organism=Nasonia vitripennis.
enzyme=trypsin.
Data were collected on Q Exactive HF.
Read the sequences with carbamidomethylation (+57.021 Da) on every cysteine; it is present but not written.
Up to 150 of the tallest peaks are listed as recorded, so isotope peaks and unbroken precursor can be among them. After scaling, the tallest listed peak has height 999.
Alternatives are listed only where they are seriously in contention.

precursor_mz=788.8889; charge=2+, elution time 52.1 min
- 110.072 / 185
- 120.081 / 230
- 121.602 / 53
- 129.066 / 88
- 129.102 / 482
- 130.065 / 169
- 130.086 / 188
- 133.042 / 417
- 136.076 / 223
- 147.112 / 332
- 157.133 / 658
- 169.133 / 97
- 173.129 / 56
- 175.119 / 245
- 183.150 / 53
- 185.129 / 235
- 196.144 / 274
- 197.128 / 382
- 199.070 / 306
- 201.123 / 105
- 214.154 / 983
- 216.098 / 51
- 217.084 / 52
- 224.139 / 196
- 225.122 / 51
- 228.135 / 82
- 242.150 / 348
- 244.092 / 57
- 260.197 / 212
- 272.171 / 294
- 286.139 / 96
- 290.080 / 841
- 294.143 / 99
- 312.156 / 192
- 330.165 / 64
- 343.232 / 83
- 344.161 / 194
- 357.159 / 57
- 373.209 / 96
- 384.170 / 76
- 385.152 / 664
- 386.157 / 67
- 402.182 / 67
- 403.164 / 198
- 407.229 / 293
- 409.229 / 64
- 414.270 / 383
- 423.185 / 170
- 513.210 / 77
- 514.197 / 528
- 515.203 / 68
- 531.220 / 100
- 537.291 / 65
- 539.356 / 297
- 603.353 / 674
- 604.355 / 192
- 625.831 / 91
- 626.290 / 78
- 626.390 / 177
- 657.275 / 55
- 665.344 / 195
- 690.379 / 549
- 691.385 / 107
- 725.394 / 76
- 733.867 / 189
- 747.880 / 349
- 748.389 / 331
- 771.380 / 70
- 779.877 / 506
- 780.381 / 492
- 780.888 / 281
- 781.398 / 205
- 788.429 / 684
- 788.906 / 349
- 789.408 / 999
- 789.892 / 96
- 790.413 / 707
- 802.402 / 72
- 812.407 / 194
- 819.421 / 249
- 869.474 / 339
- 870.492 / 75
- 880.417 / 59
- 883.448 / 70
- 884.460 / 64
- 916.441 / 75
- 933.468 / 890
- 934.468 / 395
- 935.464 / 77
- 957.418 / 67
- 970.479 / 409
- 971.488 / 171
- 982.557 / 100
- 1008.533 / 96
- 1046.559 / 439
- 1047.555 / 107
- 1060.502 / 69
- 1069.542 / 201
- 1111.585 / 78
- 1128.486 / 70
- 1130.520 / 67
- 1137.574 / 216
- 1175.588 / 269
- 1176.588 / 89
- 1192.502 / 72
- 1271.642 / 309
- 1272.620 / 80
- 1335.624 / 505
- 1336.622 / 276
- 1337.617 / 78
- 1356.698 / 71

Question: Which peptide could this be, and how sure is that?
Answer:
1. QICEINESPVM(+15.99)LK 99%

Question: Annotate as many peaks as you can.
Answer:
y1-H2O	129.102
y1-NH3	130.086
imm. C(cam)	133.042
y1	147.112
int(PV-CO)	169.133
int(PV)	197.128
a2	214.154
int(NE-CO)	216.098
b2-H2O	224.139
b2-NH3	225.122
int(IN)	228.135
b2	242.150
int(NE)	244.092
y2	260.197
int(CE)	290.080
y3-CH4SO	343.232
int(PVM(+15.99))	344.161
b3-H2O	384.170
b3-NH3	385.152
b3-NH3 M+1	386.157
b3	402.182
int(ICE)	403.164
y3	407.229
b4-H2O	513.210
b4-NH3	514.197
b4-NH3 M+1	515.203
b4	531.220
y5-CH4SO	539.356
y5	603.353
y5 M+1	604.355
b5-H2O	626.290
y6	690.379
y6 M+1	691.385
p-H2O(2+)	779.877
p-H2O(2+) M+1	780.381
p-H2O(2+) M+2	780.888
y7-NH3	802.402
y7	819.421
y8-CH4SO	869.474
y8-NH3	916.441
y8	933.468
y8 M+1	934.468
y8 M+2	935.464
y9-CH4SO	982.557
y9	1046.559
y9 M+1	1047.555
y10	1175.588
y10 M+1	1176.588
y11	1335.624
y11 M+1	1336.622
y11 M+2	1337.617

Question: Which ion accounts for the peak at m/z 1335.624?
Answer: The ion at m/z 1335.624 is y11, corresponding to the last 11 residues (CEINESPVMLK), charge 1+.

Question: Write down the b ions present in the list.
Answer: b2, b3 and b4.